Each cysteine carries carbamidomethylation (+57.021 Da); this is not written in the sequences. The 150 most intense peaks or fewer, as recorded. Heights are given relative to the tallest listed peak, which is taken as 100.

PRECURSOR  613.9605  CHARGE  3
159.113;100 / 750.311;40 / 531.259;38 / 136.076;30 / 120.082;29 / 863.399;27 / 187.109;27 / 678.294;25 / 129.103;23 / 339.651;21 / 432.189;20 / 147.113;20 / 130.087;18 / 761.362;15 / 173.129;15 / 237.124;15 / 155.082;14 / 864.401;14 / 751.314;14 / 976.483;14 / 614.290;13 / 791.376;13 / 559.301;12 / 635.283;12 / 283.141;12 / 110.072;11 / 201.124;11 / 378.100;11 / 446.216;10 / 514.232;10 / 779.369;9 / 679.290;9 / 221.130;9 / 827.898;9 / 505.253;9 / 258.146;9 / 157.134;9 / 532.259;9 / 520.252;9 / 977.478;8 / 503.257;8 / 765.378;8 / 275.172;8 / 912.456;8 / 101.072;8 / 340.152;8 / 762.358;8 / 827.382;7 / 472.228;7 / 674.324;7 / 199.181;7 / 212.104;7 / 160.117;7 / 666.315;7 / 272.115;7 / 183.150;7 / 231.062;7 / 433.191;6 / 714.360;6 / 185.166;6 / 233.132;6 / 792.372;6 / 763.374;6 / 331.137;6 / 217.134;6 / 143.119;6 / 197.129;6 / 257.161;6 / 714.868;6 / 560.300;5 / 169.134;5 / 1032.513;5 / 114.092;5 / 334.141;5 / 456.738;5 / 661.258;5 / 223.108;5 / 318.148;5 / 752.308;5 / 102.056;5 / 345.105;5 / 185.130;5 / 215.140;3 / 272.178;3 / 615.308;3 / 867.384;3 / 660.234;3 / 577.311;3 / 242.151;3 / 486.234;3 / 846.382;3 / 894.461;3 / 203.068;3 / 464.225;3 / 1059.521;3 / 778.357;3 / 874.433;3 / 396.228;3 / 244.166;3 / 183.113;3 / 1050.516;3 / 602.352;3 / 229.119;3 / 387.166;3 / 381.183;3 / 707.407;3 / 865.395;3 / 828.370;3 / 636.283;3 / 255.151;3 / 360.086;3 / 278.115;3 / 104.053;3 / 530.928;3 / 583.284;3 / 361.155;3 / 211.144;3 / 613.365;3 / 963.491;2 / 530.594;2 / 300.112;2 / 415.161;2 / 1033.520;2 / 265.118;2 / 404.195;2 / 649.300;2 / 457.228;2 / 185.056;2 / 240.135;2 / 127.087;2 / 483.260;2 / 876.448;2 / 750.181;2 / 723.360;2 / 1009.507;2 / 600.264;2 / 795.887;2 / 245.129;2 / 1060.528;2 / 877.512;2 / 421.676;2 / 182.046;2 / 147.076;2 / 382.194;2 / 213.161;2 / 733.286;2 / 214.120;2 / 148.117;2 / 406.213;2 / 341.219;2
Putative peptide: SVPGYNVM(ox)ILDDNMQK
Confidence in the match: very high
PTMs: oxidation on M8
Chemical formula: C78H126N20O27S2
Intensity explained: 46%
Bonds covered: 9 of 15
Source protein: Acyl-CoA synthetase short-chain family member 3, mitochondrial (ACSS3, Q9H6R3)
Protein positions: 478-493
Taxon: Homo sapiens
Precursor neutral mass: 1838.860 Da
Peak labels: y1+ (147.11); y2+ (275.17); y3+ (406.21); y4+ (520.25); y5+ (635.28); y5++ (318.15); y6+ (750.31); y7+ (863.40); y8+ (976.48); y14++ (827.38); b2+ (187.11); y1-H2O+ (129.10); y1-NH3+ (130.09); y2-H2O+ (257.16); y2-NH3+ (258.15); y6-NH3+ (733.29); y9-CH4SO+ (1059.52); b5-H2O+ (486.23); b8-H2O+ (846.38); a2+ (159.11); int DDN (345.11); int NVM(ox) (361.16); int PGYN (432.19); int ILDD (457.23); int PGYNV (531.26); int PGYNVM(ox) (678.29); immonium Q (101.07); immonium M (104.05); immonium Y (136.08); y1+ 13C (148.12); a2+ 13C (160.12); int PGYN 13C (433.19); int PGYNV 13C (532.26); y5+ 13C (636.28); y6+ 13C (751.31); y7+ 13C (864.40); y8+ 13C (977.48); y9-CH4SO+ 13C (1060.53)

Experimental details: Sample from Homo sapiens. Sample details: method: Q Exactive, LC-MS/MS. The digesting enzyme was trypsin. Peptides were fragmented with HCD.